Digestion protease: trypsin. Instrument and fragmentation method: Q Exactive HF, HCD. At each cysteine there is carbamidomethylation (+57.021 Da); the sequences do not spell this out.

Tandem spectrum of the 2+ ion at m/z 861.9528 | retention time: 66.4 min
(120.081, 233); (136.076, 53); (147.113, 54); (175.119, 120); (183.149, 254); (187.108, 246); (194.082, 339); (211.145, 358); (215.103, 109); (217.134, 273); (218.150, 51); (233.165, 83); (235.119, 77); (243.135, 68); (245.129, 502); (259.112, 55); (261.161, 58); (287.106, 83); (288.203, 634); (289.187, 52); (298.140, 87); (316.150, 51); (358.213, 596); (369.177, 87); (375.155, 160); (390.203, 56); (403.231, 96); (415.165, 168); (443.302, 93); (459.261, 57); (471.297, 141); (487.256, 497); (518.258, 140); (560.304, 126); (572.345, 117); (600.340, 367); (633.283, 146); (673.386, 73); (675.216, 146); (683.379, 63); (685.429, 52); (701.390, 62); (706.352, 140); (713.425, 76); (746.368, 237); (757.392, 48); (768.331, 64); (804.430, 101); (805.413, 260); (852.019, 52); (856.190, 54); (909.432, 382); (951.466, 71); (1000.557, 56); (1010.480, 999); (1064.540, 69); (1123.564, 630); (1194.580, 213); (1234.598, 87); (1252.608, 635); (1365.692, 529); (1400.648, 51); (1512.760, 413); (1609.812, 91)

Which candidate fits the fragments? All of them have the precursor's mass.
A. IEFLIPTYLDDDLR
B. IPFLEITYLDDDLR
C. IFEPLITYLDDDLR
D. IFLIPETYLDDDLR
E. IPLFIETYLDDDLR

B (IPFLEITYLDDDLR). Matched fragment ions of the b and y series: 13 for A, 19 for B, 16 for C, 12 for D and 15 for E.

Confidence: 99%
Fragment annotation: y1 (175.12), y2 (288.20), y3 (403.23), y4 (518.26), y5 (633.28), y6 (746.37), y7 (909.43), y8 (1010.48), y9 (1123.56), y10 (1252.61), y11 (1365.69), y12 (1512.76), y13 (1609.81), y13^2+ (805.41), b2 (211.15), b3 (358.21), b4 (471.30), b5 (600.34), b6 (713.43), y10-H2O (1234.60), a2 (183.15), a4 (443.30), a5 (572.35), a6 (685.43), PF-CO internal (217.13), FL-CO internal (233.17), LE internal (243.14), PF internal (245.13), FL internal (261.16), FLE internal (390.20), PFLE internal (487.26), PFLEIT internal (701.39), immonium F (120.08), immonium Y (136.08)